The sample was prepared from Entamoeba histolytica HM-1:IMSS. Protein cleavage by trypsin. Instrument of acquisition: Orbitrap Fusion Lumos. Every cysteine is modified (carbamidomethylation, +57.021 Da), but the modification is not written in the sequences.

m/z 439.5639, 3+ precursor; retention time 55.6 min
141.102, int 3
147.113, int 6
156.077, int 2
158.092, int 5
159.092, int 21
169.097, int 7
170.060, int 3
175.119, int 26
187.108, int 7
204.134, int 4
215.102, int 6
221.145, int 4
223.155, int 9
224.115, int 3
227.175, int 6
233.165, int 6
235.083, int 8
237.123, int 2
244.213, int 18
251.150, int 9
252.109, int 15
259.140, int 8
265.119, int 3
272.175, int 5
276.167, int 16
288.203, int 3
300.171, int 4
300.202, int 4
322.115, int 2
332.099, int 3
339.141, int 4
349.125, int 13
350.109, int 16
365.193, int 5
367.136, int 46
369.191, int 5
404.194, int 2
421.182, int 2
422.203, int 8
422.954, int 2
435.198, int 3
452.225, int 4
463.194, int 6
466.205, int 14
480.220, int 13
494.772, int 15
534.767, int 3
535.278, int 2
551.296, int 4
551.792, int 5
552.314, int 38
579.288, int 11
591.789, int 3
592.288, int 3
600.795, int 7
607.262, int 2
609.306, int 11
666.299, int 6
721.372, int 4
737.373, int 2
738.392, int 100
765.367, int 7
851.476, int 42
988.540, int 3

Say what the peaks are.
| m/z | ion |
|---|---|
| 158.092 | y1-NH3 |
| 159.092 | immonium W |
| 175.119 | y1 |
| 187.108 | a2 |
| 215.102 | b2 |
| 223.155 | internal HI-CO |
| 224.115 | internal NH-CO |
| 237.123 | internal YT-CO |
| 251.150 | internal HI |
| 252.109 | internal NH |
| 259.140 | y2-NH3 |
| 265.119 | internal YT |
| 272.175 | internal IW-CO |
| 276.167 | y2 |
| 300.171 | internal IW |
| 365.193 | internal NHI |
| 367.136 | internal DNH |
| 422.203 | y3-NH3 |
| 466.205 | b4 |
| 480.220 | internal DNHI |
| 494.772 | y7++ |
| 551.296 | a5 |
| 551.792 | y8++ |
| 552.314 | y4 |
| 579.288 | b5 |
| 600.795 | y9-NH3++ |
| 609.306 | y9++ |
| 721.372 | y5-NH3 |
| 737.373 | a6 |
| 738.392 | y5 |
| 765.367 | b6 |
| 851.476 | y6 |
| 988.540 | y7 |

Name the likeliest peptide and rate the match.
VDNHIWIYTR
Assignment confidence: 99%

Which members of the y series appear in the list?
y1, y2, y4, y5, y6, y7, y8 and y9.

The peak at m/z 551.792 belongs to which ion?
At m/z 551.792: y8++, corresponding to the last 8 residues (NHIWIYTR), charge 2+.